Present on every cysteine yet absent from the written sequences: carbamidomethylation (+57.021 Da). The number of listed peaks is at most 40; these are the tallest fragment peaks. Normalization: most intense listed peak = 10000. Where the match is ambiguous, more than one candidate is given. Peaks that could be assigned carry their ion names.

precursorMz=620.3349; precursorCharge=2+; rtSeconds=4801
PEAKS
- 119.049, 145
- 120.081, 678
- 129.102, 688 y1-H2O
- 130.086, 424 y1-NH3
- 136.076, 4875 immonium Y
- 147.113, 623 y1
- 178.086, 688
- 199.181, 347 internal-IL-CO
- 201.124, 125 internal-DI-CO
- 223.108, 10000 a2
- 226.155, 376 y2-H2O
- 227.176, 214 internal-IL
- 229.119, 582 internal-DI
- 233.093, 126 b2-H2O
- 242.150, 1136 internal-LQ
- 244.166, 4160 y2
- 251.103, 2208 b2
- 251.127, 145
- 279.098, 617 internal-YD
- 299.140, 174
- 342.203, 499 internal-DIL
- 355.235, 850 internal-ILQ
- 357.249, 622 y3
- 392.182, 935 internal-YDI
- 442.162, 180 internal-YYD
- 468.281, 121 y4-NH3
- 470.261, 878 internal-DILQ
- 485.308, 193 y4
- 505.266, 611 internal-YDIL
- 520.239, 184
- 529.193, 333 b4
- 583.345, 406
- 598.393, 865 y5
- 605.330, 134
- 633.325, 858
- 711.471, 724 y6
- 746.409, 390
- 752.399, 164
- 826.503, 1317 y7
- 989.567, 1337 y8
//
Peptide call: SYYDILQIPK
Estimated probability: 0.99
Mods: none
Error: +0.4 ppm
Matched intensity: 90%
Cleavages seen: 8 of 9
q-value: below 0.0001
Precursor neutral mass: 1238.655 Da
Order not shown by the fragments: S1-Y2

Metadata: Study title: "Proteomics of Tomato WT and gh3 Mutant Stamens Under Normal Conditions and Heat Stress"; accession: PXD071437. Species sampled: Solanum lycopersicum. The sample: strain: Micro-Tom; material: stamens from 10 mm floral buds. The digesting enzyme was trypsin. The experiment used Q Exactive as its mass spectrometer.